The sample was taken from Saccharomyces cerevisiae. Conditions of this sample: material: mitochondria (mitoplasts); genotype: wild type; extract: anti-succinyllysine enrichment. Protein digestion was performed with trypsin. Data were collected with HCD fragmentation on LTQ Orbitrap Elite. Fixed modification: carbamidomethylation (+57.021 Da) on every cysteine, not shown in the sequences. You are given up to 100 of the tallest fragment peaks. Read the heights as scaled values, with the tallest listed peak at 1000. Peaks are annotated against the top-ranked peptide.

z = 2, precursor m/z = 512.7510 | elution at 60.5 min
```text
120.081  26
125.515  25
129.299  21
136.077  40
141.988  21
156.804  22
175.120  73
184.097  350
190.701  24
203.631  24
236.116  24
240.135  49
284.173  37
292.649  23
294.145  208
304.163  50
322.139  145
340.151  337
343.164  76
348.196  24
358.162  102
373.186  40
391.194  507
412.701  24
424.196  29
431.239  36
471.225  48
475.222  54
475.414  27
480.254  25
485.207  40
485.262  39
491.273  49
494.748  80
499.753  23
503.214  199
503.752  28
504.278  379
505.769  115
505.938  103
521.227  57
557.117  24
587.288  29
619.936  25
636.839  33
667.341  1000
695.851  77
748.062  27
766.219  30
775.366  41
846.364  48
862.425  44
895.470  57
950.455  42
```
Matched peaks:
175.12: y1 +R
304.16: y2 +E
391.19: y3 +S
504.28: y4 +I
667.34: y5 +Y
358.16: b2 +EK(succ)
521.23: b3 +Y
373.19: y3-H2O
340.15: b2-H2O
503.21: b3-H2O
503.75: precursor-H2O++
136.08: immonium Y
Hits:
  EK(succ)YISER (very strong, 99%)
Monoisotopic mass: 1023.4873 Da
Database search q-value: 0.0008
Protein: ARS-binding factor 2, mitochondrial (ABF2, Q02486)
Position in protein: 90-96
Measured neutral mass: 1023.487 Da
Order not fixed by the main ion series: E1-K2